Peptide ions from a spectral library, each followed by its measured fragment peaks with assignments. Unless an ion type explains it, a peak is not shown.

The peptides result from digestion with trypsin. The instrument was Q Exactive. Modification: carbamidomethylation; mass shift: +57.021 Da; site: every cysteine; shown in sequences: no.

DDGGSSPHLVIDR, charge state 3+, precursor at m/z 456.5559
615.385(1.000) "y5"
502.298(0.702) "y4"
175.119(0.675) "y1"
203.066(0.641) "a2"
231.061(0.532) "b2"
849.501(0.422) "y7"
376.726(0.258) "y6^2"
425.253(0.245) "y7^2"
752.445(0.212) "y6"
158.092(0.125) "y1-17"
Confidence: confident